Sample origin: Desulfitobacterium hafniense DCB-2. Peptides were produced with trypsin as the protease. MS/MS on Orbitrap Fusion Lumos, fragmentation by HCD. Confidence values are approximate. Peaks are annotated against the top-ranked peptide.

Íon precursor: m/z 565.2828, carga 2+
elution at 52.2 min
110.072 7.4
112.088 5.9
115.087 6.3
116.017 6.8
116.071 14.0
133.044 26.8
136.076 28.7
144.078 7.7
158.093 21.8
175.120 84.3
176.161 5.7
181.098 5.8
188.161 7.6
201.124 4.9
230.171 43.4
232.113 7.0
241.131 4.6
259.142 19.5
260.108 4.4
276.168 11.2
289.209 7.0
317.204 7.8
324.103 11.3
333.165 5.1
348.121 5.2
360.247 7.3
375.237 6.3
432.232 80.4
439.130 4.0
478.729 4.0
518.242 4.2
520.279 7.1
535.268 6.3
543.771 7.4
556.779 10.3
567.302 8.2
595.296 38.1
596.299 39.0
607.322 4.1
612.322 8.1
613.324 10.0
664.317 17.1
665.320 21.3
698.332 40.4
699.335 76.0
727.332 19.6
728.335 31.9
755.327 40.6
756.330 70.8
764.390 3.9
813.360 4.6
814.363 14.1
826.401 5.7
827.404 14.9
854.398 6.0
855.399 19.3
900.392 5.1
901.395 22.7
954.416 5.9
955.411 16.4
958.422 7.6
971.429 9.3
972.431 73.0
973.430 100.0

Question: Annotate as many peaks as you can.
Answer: 175.120: y1 | 432.232: b2 | 230.171: cleaved tag | 755.327: b4 | 698.332: y5 | 595.296: b3 | 136.076: imm. Y | 133.044: imm. C(cam) | 158.093: y1-NH3 | 727.332: a4 | 259.142: y2-NH3 | 276.168: y2 | 567.302: a3 | 317.204: b1 | 289.209: a1 | 375.237: y3 | 535.268: y4 | 854.398: b5 | 112.088: imm. R-NH3 | 826.401: a5 | 813.360: y6 | 518.242: y4-NH3 | 439.130: internal DYC(cam)

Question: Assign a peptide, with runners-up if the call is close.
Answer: (tmt)-SDYC(cam)VTR
Certainty: very high
Competing matches: none

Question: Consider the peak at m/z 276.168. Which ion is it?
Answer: The ion at m/z 276.168 is y2, corresponding to the last 2 residues (TR), charge 1+.

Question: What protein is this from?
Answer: Transcriptional regulator, BadM/Rrf2 family (Dhaf_3582, B8FQR2), residues 104 to 110.